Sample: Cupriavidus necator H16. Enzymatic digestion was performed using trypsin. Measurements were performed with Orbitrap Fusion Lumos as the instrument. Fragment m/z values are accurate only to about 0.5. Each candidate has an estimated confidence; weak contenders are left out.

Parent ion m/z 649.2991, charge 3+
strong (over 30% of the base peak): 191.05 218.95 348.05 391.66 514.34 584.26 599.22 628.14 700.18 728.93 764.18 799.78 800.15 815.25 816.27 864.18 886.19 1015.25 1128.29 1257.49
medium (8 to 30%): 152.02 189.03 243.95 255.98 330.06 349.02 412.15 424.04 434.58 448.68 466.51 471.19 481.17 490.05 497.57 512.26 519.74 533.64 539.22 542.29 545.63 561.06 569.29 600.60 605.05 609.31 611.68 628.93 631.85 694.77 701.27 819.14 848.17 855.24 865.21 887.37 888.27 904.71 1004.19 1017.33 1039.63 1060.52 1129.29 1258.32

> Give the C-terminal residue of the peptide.
R, that is, arginine.

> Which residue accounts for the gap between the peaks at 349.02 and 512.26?
That is a gap of 163.24, so it matches tyrosine (Y) (residue mass 163.06).

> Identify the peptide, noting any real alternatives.
M[+15.9949]AEAAAKELEADTSYSSR, 0.99

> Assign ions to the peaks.
191.05 = a2; 218.95 = b2; 243.95 = y2-H2O; 330.06 = b3-H2O; 348.05 = b3; 349.02 = y3; 466.51 = b9++; 490.05 = b5; 512.26 = y4; 533.64 = y15+++; 561.06 = b6; 599.22 = y5; 700.18 = y6; 701.27 = y6 iso1; 728.93 = y13++; 764.18 = y14++; 799.78 = y15++ or b15++; 815.25 = y7; 816.27 = y7 iso1; 855.24 = y16-H2O++; 864.18 = y16++; 886.19 = y8 or b17++; 1015.25 = y9; 1060.52 = b10; 1128.29 = y10; 1129.29 = y10 iso1; 1257.49 = y11; 1258.32 = y11 iso1

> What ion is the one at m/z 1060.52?
The m/z 1060.52 peak is b10, meaning the first 10 residues (MAEAAAKELE), charge 1+.